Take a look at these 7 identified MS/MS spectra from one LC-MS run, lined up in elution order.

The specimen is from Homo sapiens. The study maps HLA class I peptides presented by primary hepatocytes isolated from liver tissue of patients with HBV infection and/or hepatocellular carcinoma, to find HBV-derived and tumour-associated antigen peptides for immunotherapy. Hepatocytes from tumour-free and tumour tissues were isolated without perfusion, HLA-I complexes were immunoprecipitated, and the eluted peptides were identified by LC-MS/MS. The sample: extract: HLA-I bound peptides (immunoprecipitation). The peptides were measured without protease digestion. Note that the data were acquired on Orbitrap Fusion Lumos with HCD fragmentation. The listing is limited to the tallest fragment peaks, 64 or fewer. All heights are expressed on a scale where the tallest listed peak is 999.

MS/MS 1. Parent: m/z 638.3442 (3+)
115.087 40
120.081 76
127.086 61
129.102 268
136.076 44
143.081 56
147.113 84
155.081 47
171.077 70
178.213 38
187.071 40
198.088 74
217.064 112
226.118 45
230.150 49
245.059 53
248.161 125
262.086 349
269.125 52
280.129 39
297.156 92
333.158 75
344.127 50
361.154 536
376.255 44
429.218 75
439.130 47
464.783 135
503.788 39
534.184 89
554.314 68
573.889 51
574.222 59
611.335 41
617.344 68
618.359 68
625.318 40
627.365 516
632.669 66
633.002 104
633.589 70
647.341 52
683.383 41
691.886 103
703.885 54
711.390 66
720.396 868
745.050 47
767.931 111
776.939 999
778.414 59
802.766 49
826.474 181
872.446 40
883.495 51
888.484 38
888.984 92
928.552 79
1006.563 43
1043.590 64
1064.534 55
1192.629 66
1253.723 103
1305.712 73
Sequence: M[Oxidation]NVIGEPIDERGPIKTK, probability 99%
Calculated mass: 1912.0088 Da; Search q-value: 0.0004; Taxon: Homo sapiens; Precursor neutral mass: 1912.011 Da
Matched peaks: 147.113 y1, 248.161 y2, 376.255 y3, 928.552 y8, 464.783 y8++, 1043.590 y9, 1253.723 y11, 627.365 y11++, 691.886 y12++, 720.396 y13++, 776.939 y14++, 826.474 y15++, 883.495 y16++, 262.086 b2, 361.154 b3, 129.102 y1-H2O, 230.150 y2-H2O, 618.359 y11-H2O++, 711.390 y13-H2O++, 767.931 y14-H2O++, 198.088 b2-CH4SO, 245.059 b2-NH3, 297.156 b3-CH4SO, 344.127 b3-NH3, 333.158 a3, 632.669 p-NH3+++, 127.086 internal GP-CO, 155.081 internal GP, 187.071 internal GE, 633.002 p-NH3+++ isotope

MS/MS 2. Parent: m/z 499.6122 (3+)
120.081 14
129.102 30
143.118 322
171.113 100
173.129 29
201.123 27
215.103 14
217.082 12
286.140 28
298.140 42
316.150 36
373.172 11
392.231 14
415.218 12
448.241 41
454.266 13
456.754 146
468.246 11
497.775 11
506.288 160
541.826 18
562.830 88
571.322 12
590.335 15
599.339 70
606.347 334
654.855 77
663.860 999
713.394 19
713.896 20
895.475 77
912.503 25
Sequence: AVDSLVPIGRGQRE, probability 90%
Calculated mass: 1495.8107 Da; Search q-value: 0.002; Taxon: Homo sapiens; Precursor neutral mass: 1495.815 Da
Matched peaks: 912.503 y8, 456.754 y8++, 506.288 y9++, 562.830 y10++, 606.347 y11++, 663.860 y12++, 713.394 y13++, 171.113 b2, 286.140 b3, 373.172 b4, 895.475 y8-NH3, 448.241 y8-NH3++, 497.775 y9-NH3++, 654.855 y12-H2O++, 468.246 b5-H2O, 143.118 a2, 173.129 internal SL-CO, 201.123 internal SL, 215.103 internal VD, 298.140 internal DSL-H2O, 316.150 internal DSL, 415.218 internal VDSL, 713.896 y13++ isotope

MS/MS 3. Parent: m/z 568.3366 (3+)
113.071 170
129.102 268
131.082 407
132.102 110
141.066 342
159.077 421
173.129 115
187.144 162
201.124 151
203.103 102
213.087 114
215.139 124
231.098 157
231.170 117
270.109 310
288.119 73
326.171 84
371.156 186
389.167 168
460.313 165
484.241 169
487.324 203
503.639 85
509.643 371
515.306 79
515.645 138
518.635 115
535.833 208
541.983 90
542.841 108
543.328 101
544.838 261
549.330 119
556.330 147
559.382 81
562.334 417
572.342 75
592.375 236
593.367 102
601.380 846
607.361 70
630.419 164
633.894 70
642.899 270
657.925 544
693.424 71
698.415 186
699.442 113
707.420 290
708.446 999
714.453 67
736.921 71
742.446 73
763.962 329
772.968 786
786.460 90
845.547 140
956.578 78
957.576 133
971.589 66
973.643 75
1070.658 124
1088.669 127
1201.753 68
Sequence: GTETIIDKSKAVKTVL, probability 99%
Calculated mass: 1701.9877 Da; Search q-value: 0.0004; Taxon: Homo sapiens; Precursor neutral mass: 1701.988 Da
Matched peaks: 132.102 y1, 231.170 y2, 460.313 y4, 559.382 y5, 630.419 y6, 845.547 y8, 973.643 y9, 487.324 y9++, 1088.669 y10, 544.838 y10++, 1201.753 y11, 601.380 y11++, 657.925 y12++, 708.446 y13++, 772.968 y14++, 515.645 y14+++, 549.330 y15+++, 159.077 b2, 288.119 b3, 389.167 b4, 736.921 b14++, 786.460 b15++, 1070.658 y10-H2O, 535.833 y10-H2O++, 592.375 y11-H2O++, 699.442 y13-H2O++, 763.962 y14-H2O++, 141.066 b2-H2O, 270.109 b3-H2O, 371.156 b4-H2O, 484.241 b5-H2O, 131.082 a2, 562.334 p-H2O+++, 173.129 internal TV-CO, 187.144 internal TI-CO, 201.124 internal TV, 203.103 internal TE-CO, 213.087 internal TE-H2O, 215.139 internal TI, 231.098 internal TE

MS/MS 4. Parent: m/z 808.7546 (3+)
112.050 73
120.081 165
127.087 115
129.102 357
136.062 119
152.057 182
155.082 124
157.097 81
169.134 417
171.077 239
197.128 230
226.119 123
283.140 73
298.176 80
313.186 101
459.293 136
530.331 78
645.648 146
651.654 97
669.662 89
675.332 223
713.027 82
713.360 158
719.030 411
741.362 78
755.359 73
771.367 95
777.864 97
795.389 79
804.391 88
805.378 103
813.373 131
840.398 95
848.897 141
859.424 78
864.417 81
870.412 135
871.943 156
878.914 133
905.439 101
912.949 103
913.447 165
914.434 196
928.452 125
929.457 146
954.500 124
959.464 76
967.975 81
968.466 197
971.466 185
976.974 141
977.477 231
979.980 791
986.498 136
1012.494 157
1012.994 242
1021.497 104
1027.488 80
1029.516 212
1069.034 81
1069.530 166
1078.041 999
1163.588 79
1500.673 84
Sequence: VGIPVTDENGNRLGESANAAKQAI, probability 90%
Calculated mass: 2423.2405 Da; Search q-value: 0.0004; Taxon: Homo sapiens; Precursor neutral mass: 2423.242 Da
Matched peaks: 459.293 y4, 530.331 y5, 871.943 y17++, 929.457 y18++, 979.980 y19++, 1029.516 y20++, 1078.041 y21++, 719.030 y21+++, 157.097 b2, 313.186 y3-H2O, 971.466 y19-NH3++, 1069.034 y21-H2O++, 1069.530 y21-NH3++, 129.102 a2, 298.176 internal PVT

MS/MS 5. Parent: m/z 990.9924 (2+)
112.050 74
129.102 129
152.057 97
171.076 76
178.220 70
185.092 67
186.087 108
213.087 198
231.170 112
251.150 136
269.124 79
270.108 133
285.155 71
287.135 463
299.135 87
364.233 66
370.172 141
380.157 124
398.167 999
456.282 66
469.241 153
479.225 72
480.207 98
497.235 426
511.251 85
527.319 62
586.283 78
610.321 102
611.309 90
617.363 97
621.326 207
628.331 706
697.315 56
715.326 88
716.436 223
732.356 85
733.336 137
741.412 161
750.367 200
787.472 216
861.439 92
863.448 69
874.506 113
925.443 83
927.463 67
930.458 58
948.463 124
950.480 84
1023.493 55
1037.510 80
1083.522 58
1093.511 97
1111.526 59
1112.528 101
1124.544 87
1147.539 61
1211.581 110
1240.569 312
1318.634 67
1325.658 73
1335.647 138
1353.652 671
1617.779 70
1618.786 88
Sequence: AASSSSLEKSYELPDGQVI, probability 90%
Calculated mass: 1979.9688 Da; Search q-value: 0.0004; Precursor neutral mass: 1979.970 Da
Matched peaks: 231.170 y2, 628.331 y6, 741.412 y7, 733.336 b8, 948.463 b10, 1111.526 b11, 1240.569 b12, 1353.652 b13, 925.443 b18++, 610.321 y6-H2O, 611.309 y6-NH3, 299.135 b4-H2O, 586.283 b7-H2O, 715.326 b8-H2O, 930.458 b10-H2O, 1093.511 b11-H2O, 1335.647 b13-H2O, 1325.658 a13, 270.108 internal PDG, 285.155 internal GQV, 398.167 internal PDGQ, 497.235 internal PDGQV

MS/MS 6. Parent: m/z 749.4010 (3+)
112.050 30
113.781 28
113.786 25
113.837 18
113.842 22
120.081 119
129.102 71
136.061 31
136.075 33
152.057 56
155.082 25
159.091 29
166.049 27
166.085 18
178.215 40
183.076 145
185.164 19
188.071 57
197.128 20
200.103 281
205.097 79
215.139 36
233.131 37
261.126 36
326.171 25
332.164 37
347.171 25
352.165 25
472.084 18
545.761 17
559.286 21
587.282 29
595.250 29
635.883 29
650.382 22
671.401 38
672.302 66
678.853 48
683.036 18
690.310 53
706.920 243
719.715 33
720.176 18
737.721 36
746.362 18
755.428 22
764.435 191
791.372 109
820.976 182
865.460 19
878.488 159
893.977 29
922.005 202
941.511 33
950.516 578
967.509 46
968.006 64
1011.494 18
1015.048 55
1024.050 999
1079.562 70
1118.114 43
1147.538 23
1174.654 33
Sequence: AQFGSDLDAATQQLLSRGVRL, probability 90%
Calculated mass: 2245.1815 Da; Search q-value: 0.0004; Taxon: Homo sapiens; Precursor neutral mass: 2245.181 Da
Matched peaks: 635.883 y11++, 671.401 y12++, 706.920 y13++, 764.435 y14++, 820.976 y15++, 878.488 y16++, 922.005 y17++, 950.516 y18++, 1024.050 y19++, 683.036 y19+++, 200.103 b2, 347.171 b3, 755.428 y14-H2O++, 941.511 y18-H2O++, 1015.048 y19-H2O++, 1079.562 y20-NH3++, 183.076 b2-NH3, 205.097 internal FG, 120.081 Imm-F

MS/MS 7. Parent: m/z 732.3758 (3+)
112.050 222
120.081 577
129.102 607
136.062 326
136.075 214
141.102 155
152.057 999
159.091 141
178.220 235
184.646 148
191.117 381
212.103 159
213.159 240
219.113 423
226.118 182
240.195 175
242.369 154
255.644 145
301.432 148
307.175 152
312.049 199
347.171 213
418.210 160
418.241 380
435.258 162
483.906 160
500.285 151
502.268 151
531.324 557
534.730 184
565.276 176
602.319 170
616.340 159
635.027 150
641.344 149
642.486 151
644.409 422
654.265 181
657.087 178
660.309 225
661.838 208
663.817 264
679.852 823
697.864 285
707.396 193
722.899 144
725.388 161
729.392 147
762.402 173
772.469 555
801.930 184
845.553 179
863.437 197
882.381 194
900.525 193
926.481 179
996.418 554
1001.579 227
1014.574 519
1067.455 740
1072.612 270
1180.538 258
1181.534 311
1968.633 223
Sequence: AFAQFGSDLDAATQQLLSRGV, probability 99%
Calculated mass: 2194.1018 Da; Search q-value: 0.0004; Taxon: Homo sapiens; Precursor neutral mass: 2194.106 Da
Matched peaks: 418.241 y4, 531.324 y5, 644.409 y6, 772.469 y7, 900.525 y8, 1001.579 y9, 1072.612 y10, 219.113 b2, 418.210 b4, 565.276 b5, 191.117 a2, 347.171 internal FAQ, 120.081 Imm-F